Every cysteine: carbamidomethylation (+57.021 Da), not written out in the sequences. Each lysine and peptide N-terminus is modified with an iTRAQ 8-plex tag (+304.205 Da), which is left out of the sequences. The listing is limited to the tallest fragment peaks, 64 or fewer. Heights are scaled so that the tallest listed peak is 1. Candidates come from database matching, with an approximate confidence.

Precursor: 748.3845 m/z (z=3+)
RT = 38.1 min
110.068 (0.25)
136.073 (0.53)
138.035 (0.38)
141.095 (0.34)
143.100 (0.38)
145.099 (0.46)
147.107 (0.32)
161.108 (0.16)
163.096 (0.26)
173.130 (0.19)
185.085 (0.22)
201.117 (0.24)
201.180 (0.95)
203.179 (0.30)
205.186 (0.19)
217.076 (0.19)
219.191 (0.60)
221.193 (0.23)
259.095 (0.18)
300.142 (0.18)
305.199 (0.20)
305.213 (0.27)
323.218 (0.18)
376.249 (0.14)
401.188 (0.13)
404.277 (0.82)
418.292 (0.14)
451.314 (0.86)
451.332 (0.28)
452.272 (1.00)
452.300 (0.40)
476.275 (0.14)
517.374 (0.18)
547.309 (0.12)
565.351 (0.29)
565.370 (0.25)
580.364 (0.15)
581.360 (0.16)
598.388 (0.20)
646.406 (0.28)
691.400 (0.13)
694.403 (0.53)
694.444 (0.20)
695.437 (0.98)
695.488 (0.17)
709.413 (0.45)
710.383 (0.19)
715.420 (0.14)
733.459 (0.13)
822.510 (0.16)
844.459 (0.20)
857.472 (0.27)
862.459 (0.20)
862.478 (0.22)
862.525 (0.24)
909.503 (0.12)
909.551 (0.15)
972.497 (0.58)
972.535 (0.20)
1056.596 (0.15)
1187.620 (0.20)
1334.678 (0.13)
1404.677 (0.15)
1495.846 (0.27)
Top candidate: FIEYDTNFSIEEK (prob. 0.99)
Modifications: only the fixed ones; Formula: C89[13C]14H155N21[15N]2O32; Species: Arachis hypogaea; Order not shown by the fragments: F1-I2, T6-N7, S9-I10
Peak assignments: 451.31 (y1) | 972.50 (b5) | 694.40 (b3) | 136.07 (imm Y) | 709.41 (y3) | 857.47 (b4) | 305.21 (cleaved tag) | 565.37 (b2) | 1056.60 (y6) | 580.36 (y2) | 1404.68 (b9-NH3) | 691.40 (y3-H2O) | 1334.68 (b8) | 909.50 (y5)

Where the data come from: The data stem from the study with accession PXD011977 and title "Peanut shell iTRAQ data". The specimen is from Arachis hypogaea. The sample: run type: fraction series; material: shell; extract: high-pH reversed-phase peptide fraction; itraq channels: mixed treatment conditions. The protein sample was treated with trypsin for digestion. The instrument in this experiment was TripleTOF 5600.